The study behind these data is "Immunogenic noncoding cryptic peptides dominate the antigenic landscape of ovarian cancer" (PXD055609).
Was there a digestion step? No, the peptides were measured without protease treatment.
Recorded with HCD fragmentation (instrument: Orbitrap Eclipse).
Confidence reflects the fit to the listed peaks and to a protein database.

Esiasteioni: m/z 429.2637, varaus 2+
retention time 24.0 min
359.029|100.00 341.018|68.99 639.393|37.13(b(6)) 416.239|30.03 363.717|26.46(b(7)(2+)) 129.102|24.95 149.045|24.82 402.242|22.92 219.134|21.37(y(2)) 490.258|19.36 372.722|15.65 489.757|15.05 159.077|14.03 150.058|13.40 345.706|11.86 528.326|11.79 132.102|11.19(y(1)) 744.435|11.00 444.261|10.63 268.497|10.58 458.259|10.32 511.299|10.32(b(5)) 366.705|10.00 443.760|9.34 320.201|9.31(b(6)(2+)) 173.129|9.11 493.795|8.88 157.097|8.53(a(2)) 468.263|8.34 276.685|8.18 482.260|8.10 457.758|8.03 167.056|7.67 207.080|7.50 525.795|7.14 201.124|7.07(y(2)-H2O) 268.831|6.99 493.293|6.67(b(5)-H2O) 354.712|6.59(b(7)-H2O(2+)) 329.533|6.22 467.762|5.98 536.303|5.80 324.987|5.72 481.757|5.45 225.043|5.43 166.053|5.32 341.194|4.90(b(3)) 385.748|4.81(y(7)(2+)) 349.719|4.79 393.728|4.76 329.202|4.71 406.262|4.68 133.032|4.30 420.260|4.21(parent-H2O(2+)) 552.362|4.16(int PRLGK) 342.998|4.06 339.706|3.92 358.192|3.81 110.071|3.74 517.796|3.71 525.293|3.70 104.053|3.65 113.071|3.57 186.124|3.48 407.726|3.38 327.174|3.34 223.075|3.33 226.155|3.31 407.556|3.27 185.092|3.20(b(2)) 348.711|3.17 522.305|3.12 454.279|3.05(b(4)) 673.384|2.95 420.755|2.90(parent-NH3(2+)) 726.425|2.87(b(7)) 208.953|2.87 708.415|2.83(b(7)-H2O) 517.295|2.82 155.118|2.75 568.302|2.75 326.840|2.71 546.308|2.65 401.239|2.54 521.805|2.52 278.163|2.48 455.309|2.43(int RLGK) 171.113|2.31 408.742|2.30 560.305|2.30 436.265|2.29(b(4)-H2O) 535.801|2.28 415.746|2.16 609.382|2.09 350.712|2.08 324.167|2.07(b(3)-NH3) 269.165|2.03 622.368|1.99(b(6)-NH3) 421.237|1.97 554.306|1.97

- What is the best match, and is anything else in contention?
  SPRLGKSL
Probability: 99%
Next best: none

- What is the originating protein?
  Probable E3 ubiquitin-protein ligase HERC6 (HERC6, Q8IVU3), residues 801 to 808.

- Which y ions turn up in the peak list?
  y1, y2 and y7.

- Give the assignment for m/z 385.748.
  Identity of m/z 385.748: y(7)(2+) - the last 7 residues (PRLGKSL), charge 2+.

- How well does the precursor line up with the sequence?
  Using the theoretical m/z of 429.2638, one obtains an error of -0.2 ppm.